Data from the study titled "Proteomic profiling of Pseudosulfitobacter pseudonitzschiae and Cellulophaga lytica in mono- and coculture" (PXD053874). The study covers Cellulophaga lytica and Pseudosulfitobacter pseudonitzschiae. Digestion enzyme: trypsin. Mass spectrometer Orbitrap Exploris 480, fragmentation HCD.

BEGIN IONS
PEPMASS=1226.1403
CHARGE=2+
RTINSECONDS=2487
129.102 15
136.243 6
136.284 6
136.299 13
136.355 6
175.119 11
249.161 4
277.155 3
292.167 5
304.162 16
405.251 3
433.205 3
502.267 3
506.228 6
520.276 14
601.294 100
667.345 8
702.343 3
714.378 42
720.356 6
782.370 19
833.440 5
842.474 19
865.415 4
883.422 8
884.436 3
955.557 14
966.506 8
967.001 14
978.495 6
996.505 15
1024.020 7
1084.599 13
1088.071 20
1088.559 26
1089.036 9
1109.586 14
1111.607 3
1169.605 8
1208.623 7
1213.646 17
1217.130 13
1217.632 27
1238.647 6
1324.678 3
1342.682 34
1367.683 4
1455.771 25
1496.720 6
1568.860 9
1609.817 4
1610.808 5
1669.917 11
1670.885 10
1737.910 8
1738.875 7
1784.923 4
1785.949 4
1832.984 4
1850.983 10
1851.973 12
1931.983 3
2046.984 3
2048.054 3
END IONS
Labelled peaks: y1 (175.119), y2 (304.162), y3 (433.205), y5 (601.294), y6 (714.378), y7 (842.474), y8 (955.557), y9 (1084.599), y10 (1213.646), y11 (1342.682), y12 (1455.771), y13 (1568.860), y14 (1669.917), y15 (1784.923), y16 (1931.983), y16^2 (966.506), y17^2 (1024.020), y18^2 (1088.071), y19^2 (1169.605), b2 (277.155), b3 (405.251), b4 (520.276), b5 (667.345), b6 (782.370), b7 (883.422), b8 (996.505), b9 (1109.586), b10 (1238.647), b11 (1367.683), b12 (1496.720), b13 (1609.817), b14 (1737.910), b15 (1850.983), y11-18 (1324.678), b4-18 (502.267), b7-18 (865.415), b8-18 (978.495), b15-18 (1832.984), a2 (249.161), parent-18^2 (1217.130), parent-17^2 (1217.632), int. YK (292.167), int. KDFD (506.228), y16^2 iso1 (967.001), b13 iso1 (1610.808), b15 iso1 (1851.973)
Leading candidate: IYKDFDTLIEEELKLPAEER
Assignment confidence: near certain
Next best: none
Molecular formula: C111H175N25O37; Calculated monoisotopic mass: 2450.2581 Da; Precursor error: +3.3 ppm; Intensity explained: 81%; From protein: Oxidoreductase domain protein (Celly_1665, F0RAT3); Order taken from the database: P16-A17